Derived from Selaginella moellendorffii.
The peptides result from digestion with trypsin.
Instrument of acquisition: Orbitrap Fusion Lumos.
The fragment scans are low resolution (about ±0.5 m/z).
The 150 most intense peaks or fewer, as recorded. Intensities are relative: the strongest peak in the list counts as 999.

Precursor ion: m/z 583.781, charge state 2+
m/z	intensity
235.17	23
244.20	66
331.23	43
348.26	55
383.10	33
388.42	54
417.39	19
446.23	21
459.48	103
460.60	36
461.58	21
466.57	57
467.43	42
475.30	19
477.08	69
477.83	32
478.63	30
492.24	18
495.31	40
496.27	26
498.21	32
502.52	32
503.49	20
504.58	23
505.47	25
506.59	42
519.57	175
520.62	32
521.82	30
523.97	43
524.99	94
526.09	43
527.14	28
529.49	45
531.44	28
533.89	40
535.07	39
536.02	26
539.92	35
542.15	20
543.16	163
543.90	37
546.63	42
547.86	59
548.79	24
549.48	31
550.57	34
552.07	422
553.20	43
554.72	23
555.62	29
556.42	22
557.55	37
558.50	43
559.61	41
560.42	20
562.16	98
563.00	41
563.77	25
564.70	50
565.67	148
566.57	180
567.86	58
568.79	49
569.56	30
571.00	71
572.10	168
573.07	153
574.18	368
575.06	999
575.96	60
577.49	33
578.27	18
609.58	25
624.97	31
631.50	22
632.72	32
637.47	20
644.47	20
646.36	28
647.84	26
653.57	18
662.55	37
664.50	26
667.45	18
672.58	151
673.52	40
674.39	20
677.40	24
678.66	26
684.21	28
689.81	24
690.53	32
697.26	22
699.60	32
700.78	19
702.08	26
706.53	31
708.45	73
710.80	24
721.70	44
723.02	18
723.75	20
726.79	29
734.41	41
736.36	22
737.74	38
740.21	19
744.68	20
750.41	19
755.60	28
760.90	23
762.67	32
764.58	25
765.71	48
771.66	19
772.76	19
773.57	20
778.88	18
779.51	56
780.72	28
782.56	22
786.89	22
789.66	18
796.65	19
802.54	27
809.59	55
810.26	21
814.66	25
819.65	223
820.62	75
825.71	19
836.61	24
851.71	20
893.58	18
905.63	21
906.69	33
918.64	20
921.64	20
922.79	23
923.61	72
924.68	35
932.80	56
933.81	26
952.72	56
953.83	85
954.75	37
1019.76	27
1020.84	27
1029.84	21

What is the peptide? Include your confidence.
M(ox)SIM(ox)NVAGSPK (confidence 0.99)

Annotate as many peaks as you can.
b2 (235.17), b3 (348.26), y4 (388.42), y5 (459.48), y5 isotope (460.60), b4 (495.31), y6 (558.50), parent-H2O++ (575.06), y7 (672.58), y7 isotope (673.52), b6 (708.45), b7 (779.51), y8 (819.65), y8 isotope (820.62), b8 (836.61), b9 (923.61), b9 isotope (924.68)